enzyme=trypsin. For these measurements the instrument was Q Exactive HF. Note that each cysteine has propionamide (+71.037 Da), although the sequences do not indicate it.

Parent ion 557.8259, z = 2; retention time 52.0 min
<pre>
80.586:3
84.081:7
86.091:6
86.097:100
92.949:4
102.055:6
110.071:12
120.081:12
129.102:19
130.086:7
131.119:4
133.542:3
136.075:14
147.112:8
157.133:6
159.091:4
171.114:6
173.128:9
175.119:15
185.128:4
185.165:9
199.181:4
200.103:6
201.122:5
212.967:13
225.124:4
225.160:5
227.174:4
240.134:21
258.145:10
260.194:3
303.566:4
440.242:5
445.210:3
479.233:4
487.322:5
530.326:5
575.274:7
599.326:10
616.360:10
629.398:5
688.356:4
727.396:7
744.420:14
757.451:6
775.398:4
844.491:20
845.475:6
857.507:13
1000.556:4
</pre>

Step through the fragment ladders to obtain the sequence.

Precursor (2+) at m/z 557.8259: neutral mass 1113.637 Da.

y series, C-terminal end first, starting from the mass of water plus a proton (19.018):
y1 147.112: +128.094 = K
y2 260.194: +113.082 = L/I
y4 487.322: +227.128 = a gap consistent with A + R, or L/I + N, or Q + V
y5 616.360: +129.038 = E
y6 744.420: +128.060 = Q
y7 857.507: +113.087 = L/I
The whole peptide (MH+) lies 257.14 above the last y ion, matching a gap consistent with E + K, or R + T

b series, read from the N-terminus, beginning at a proton (1.007):
b 258.145: +257.138 = a gap consistent with E + K, or R + T
b 727.396: +469.251 = a gap (residues unknown)
Gap between the last b ion and the whole peptide (MH+, less water): 369.24 = a gap (residues unknown)

Given the precursor mass, the b ion at 727.396 and the y ion at 487.322 break bonds that are 99.07 apart: V
Given the precursor mass, the b ion at 727.396 and the y ion at 260.194 break bonds that are 128.06 apart: Q

Combined: [gap 257.138]LQEVQLK. These steps give only the mass of each gap. L = Leu or Ile.

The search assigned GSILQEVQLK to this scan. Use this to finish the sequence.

GSI accounts for the 257.138 gap (calc. 257.138).
The whole peptide comes to 1113.639 Da, against 1113.637 measured.

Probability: 99%
Explained peaks: {"147.112": "y1", "260.194": "y2", "487.322": "y4", "616.360": "y5", "744.420": "y6", "857.507": "y7", "258.145": "b3", "727.396": "b7", "129.102": "y1-H2O", "130.086": "y1-NH3", "240.134": "b3-H2O", "173.128": "SI-CO internal", "199.181": "IL-CO internal", "201.122": "SI internal", "227.174": "IL internal", "84.081": "imm. K-NH3", "86.097": "imm. L/I", "102.055": "imm. E"}